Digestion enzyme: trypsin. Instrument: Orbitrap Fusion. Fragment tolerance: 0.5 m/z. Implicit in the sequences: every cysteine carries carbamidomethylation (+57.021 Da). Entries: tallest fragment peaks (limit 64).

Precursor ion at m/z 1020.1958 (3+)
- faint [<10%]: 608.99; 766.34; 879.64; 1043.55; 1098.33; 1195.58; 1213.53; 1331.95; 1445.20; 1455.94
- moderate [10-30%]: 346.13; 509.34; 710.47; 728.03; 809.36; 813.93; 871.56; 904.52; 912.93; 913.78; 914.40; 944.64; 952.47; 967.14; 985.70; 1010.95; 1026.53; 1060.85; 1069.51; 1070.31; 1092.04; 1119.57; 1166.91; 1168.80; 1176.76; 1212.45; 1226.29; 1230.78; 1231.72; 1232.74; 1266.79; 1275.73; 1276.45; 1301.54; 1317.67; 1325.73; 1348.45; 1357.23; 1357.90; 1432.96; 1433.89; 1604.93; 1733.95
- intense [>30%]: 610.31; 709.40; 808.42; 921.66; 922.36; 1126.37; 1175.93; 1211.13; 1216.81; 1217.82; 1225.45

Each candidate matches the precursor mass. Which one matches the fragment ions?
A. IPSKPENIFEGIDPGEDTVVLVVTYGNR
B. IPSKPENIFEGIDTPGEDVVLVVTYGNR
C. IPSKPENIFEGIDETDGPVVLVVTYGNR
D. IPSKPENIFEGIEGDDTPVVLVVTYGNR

D. In terms of matched b and y ions, the counts are 20 for A, 22 for B, 22 for C and 28 for D.

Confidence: high, 99%
Ions assigned:
346.13  y3
509.34  y4
610.31  y5
709.40  y6
808.42  y7
921.66  y8
1119.57  y10
1216.81  y11
608.99  y11(2+)
1432.96  y13
1604.93  y15
1733.95  y16
952.47  y18(2+)
879.64  b8
1026.53  b9
1325.73  b12
728.03  b13(2+)
813.93  b15(2+)
871.56  b16(2+)
922.36  b17(2+)
1069.51  b20(2+)
1126.37  b21(2+)
1175.93  b22(2+)
1225.45  b23(2+)
1275.73  b24(2+)
1357.23  b25(2+)
904.52  y8-NH3
1266.79  b24-H2O(2+)
1348.45  b25-H2O(2+)
710.47  y6+i
809.36  y7+i
1217.82  y11+i
1433.89  y13+i